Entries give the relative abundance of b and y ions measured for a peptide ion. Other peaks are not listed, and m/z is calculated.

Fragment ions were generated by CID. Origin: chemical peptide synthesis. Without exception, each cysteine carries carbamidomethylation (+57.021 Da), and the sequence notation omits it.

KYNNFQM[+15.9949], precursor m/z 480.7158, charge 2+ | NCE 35
[
166.053;0.39 "y1"
292.166;0.10 "b2"
294.112;0.27 "y2"
398.193;0.03 "b6^2"
406.208;0.25 "b3"
441.180;0.47 "y3"
520.251;0.31 "b4"
555.223;0.17 "y4"
667.320;0.39 "b5"
669.266;0.11 "y5"
795.378;1.00 "b6"
]

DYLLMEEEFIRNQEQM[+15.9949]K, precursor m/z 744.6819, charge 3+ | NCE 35
[
279.098;0.20 "b2"
392.182;0.27 "b3"
475.230;0.11 "y7^2"
505.266;0.13 "b4"
531.772;0.05 "y8^2"
551.249;0.02 "y4"
605.306;0.06 "y9^2"
636.306;0.07 "b5"
669.827;0.02 "y10^2"
679.308;0.02 "y5"
720.347;0.05 "b11^2"
734.348;0.08 "y11^2"
765.349;0.02 "b6"
793.351;0.04 "y6"
798.870;0.32 "y12^2"
841.398;0.03 "b13^2"
864.390;1.00 "y13^2"
894.391;0.01 "b7"
905.919;0.02 "b14^2"
920.932;0.98 "y14^2"
969.949;0.04 "b15^2"
977.474;0.71 "y15^2"
1023.434;0.01 "b8"
1043.466;0.03 "b16^2"
1170.502;0.01 "b9"
1283.586;0.02 "b10"
]

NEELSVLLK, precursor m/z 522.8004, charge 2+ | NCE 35
[
244.093;0.39 "b2"
260.197;0.07 "y2"
373.281;0.40 "y3"
401.258;0.01 "y7^2"
465.779;0.04 "y8^2"
472.349;0.10 "y4"
486.219;0.14 "b4"
559.381;0.43 "y5"
573.251;0.02 "b5"
672.465;0.53 "y6"
785.404;0.03 "b7"
801.508;1.00 "y7"
898.488;0.03 "b8"
930.551;0.02 "y8"
]

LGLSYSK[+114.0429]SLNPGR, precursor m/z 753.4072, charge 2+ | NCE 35
[
232.140;0.01 "y2"
284.197;0.04 "b3"
329.193;1.00 "y3"
371.229;0.04 "b4"
432.235;0.02 "b7^2"
443.236;0.70 "y4"
475.751;0.01 "b8^2"
486.765;0.06 "y8^2"
534.292;0.07 "b5"
556.320;0.23 "y5"
568.296;0.07 "y9^2"
589.314;0.02 "b10^2"
611.812;0.33 "y10^2"
621.324;0.04 "b6"
643.352;0.58 "y6"
666.351;0.01 "b12^2"
668.354;0.24 "y11^2"
696.865;0.49 "y12^2"
863.462;0.29 "b7"
885.490;0.26 "y7"
950.494;0.12 "b8"
972.522;0.58 "y8"
1063.578;0.37 "b9"
1135.585;0.22 "y9"
1177.621;0.86 "b10"
1222.617;0.08 "y10"
1274.674;0.03 "b11"
1331.695;0.05 "b12"
]

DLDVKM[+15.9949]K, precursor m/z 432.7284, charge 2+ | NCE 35
[
147.113;0.03 "y1"
229.118;0.31 "b2"
261.159;0.10 "y4^2"
294.148;0.12 "y2"
318.673;0.32 "y5^2"
344.145;0.34 "b3"
359.676;0.04 "b6^2"
375.215;1.00 "y6^2"
422.243;0.19 "y3"
443.214;0.04 "b4"
521.312;0.39 "y4"
571.309;0.03 "b5"
636.339;0.92 "y5"
718.344;0.05 "b6"
]

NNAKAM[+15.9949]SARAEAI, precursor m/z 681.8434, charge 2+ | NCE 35
[
229.093;0.19 "b2"
300.130;0.28 "b3"
403.219;0.01 "y4"
428.225;0.08 "b4"
468.234;0.02 "y9^2"
480.738;0.17 "b9^2"
499.262;0.18 "b5"
516.256;0.11 "b10^2"
532.282;0.28 "y10^2"
559.320;0.19 "y5"
567.800;0.45 "y11^2"
580.777;0.95 "b11^2"
616.296;0.97 "b12^2"
624.822;0.35 "y12^2"
630.357;0.15 "y6"
646.298;0.11 "b6"
717.389;0.25 "y7"
733.330;0.08 "b7"
804.367;0.08 "b8"
864.424;0.32 "y8"
935.461;1.00 "y9"
960.468;0.04 "b9"
1031.505;0.02 "b10"
1063.556;0.36 "y10"
1134.594;0.11 "y11"
1160.548;0.02 "b11"
]